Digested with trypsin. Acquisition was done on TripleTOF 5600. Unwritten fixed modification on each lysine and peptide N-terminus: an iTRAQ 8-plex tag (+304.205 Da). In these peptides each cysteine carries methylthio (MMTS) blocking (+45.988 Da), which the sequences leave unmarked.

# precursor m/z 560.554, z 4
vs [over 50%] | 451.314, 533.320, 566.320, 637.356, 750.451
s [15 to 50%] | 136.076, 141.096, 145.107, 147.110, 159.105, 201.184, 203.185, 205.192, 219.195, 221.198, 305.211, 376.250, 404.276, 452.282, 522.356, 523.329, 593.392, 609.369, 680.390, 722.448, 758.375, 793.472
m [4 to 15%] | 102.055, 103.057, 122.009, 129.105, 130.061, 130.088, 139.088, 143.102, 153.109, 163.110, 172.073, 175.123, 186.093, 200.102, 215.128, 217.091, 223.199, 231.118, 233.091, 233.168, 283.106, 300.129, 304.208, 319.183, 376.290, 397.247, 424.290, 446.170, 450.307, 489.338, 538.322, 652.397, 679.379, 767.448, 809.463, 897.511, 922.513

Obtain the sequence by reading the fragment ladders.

The precursor at m/z 560.554, charge 4+, has a neutral mass of 2238.187 Da.

y-ion series, C-terminus onward, starting at 19.018 (water plus a proton):
y1 451.314: +432.296 = K(+304.21)
y2 522.356: +71.042 = A
y3 593.392: +71.036 = A
y4 722.448: +129.056 = E
y5 809.463: +87.015 = S
Remainder from the last y ion to MH+: 1429.73 = a stretch of undetermined residues

The b ladder begins at 1.007 (a proton) and is read from the N-terminus:
b1 452.282: +451.275 = F with the terminal +304.21
b2 566.320: +114.038 = N
b3 637.356: +71.036 = A
b4 750.451: +113.095 = L/I
b5 897.511: +147.060 = F

Given the precursor mass, the b ion at 897.511 and the y ion at 809.463 break bonds that are 533.23 apart: a stretch of undetermined residues

That gives FNALF<gap 533.23>SEAAK; these steps do not settle the rest. I and L are not distinguished.

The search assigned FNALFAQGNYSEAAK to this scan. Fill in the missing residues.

The gap of 533.23 is AQGNY, calculated 533.223.
The peptide's calculated mass is 2238.189 Da.

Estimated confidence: almost certain
Explained peaks: 451.314 is y1 | 522.356 is y2 | 593.392 is y3 | 722.448 is y4 | 809.463 is y5 | 452.282 is b1 | 566.320 is b2 | 637.356 is b3 | 750.451 is b4 | 897.511 is b5 | 424.290 is a1 | 538.322 is a2 | 609.369 is a3 | 172.073 is int. GN | 200.102 is int. AQ | 300.129 is int. QGN | 102.055 is immonium E | 136.076 is immonium Y | 305.211 is cleaved tag